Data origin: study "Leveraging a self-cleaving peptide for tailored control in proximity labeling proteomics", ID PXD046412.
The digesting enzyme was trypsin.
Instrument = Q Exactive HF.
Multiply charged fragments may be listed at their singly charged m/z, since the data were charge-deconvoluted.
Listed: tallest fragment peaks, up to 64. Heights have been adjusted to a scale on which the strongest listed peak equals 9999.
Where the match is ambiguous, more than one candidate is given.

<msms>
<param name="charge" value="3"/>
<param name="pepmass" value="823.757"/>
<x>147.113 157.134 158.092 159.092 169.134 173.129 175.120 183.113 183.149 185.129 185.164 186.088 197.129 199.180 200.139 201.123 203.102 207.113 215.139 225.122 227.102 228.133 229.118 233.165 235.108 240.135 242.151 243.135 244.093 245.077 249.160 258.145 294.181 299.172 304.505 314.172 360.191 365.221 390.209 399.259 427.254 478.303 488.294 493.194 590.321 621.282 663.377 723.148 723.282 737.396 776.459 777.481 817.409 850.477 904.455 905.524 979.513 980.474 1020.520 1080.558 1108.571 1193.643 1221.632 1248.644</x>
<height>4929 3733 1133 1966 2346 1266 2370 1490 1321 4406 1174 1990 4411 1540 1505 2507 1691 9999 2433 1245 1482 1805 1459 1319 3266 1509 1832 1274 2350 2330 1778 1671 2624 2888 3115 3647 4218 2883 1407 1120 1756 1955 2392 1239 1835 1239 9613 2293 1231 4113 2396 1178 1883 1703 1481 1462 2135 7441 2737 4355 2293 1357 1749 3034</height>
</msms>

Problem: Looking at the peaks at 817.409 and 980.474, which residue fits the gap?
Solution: Gap: 163.065 | Match: tyrosine (Y) | Residue mass: 163.063

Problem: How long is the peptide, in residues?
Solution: Its length is 21 residues.

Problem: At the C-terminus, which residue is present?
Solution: Residue: lysine (K).

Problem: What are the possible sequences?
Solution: SFEEKPVYIQDLDEIGQLAFK [0.99]

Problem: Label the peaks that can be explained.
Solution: [(147.113, "y1"), (183.113, "y3^2"), (207.113, "a2"), (235.108, "b2"), (294.181, "y2"), (299.172, "internal IGQ"), (360.191, "internal PVY"), (365.221, "y3"), (478.303, "y4"), (493.194, "b4"), (621.282, "b5"), (663.377, "y6"), (776.459, "y7"), (817.409, "b7"), (905.524, "y8"), (980.474, "b8"), (1020.520, "y9"), (1221.632, "b10"), (1248.644, "y11")]